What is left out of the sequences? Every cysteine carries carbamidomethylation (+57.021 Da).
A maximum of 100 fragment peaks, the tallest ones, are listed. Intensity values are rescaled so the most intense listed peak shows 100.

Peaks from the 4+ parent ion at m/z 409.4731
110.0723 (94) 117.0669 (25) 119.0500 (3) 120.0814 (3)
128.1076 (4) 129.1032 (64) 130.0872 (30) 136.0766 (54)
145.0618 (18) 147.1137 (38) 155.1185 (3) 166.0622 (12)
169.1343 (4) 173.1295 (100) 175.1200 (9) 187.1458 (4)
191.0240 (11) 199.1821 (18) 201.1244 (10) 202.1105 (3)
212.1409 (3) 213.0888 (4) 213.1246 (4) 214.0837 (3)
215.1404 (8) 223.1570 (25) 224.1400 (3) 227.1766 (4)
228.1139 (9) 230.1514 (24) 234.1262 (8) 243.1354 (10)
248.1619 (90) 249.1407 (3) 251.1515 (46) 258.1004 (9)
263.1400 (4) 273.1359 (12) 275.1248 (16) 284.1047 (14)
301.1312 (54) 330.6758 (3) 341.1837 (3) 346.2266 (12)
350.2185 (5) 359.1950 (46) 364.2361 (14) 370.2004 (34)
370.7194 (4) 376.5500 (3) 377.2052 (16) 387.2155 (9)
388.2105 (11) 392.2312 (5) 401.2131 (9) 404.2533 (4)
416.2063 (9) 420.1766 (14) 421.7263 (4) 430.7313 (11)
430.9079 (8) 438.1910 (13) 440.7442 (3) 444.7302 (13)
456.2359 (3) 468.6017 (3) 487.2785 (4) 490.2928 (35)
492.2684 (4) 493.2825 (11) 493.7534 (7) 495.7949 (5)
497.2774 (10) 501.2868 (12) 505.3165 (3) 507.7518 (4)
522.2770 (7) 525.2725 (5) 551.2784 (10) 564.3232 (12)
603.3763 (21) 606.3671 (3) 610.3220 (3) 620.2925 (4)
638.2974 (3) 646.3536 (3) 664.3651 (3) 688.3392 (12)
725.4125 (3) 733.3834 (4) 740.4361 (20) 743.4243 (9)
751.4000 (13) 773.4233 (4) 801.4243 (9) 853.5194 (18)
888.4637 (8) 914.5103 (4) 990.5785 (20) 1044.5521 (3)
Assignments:
  110.0723 imm. H
  117.0669 a2
  129.1032 y1-18
  130.0872 y1-17
  136.0766 imm. Y
  145.0618 b2
  147.1137 y1
  173.1295 internal SL-28
  199.1821 internal II-28
  201.1244 internal SL
  214.0837 b3-18
  215.1404 internal IE-28
  223.1570 internal HL-28
  227.1766 internal II
  230.1514 y2-18
  243.1354 internal IE
  248.1619 y2
  251.1515 internal HL
  273.1359 internal YH-28
  275.1248 internal HH
  301.1312 internal YH
  359.1950 y3-18
  364.2361 internal LHI
  370.7194 y6^2+
  376.5500 y9^3+
  377.2052 y3
  388.2105 internal HHL
  430.9079 y10^3+
  438.1910 internal YHH
  468.6017 y11^3+
  487.2785 y8-17^2+
  490.2928 y4
  493.2825 internal HIIE
  495.7949 y8^2+
  507.7518 b9-18^2+
  525.2725 internal HHLH
  551.2784 internal LYHH
  564.3232 y9^2+
  603.3763 y5
  740.4361 y6
  853.5194 y7
  990.5785 y8
First choice: GSSLYHHLHIIETK
Est. probability: 99%
Mods: none; Calculated mass: 1633.8576 Da; Matched intensity: 73%; Backbone bonds with an ion: 12 of 13; Organism: Homo sapiens; Stretches of unproven order: G1-S2

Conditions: The sample was taken from Homo sapiens. The spectra were recorded with HCD fragmentation.